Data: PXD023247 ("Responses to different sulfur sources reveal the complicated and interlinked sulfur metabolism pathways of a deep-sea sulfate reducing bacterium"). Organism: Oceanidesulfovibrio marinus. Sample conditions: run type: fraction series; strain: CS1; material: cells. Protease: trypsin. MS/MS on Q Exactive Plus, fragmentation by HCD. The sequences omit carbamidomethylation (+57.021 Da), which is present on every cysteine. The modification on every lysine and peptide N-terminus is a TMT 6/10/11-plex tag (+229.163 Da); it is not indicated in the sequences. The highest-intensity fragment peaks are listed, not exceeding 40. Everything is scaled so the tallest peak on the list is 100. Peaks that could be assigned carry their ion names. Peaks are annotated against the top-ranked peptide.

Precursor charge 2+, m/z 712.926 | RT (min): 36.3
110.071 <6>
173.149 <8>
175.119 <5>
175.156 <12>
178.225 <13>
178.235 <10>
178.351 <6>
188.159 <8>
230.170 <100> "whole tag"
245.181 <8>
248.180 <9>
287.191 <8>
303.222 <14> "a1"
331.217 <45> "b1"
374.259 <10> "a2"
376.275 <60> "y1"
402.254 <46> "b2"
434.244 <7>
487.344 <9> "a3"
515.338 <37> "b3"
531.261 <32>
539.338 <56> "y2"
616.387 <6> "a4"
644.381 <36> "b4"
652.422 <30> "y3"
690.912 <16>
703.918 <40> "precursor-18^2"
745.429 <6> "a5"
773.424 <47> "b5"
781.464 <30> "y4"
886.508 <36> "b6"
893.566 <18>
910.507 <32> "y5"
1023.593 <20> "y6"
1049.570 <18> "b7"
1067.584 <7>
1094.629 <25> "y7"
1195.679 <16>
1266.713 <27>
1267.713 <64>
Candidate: TALEEIYK, 99%
Formula: C60[13C]8H111N11[15N]2O19 | Cleavages seen: 7 of 7 | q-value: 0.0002 | From protein: Formate dehydrogenase-N subunit alpha (fdnG, A0A6P1ZH23) | Measured neutral mass: 1423.837 Da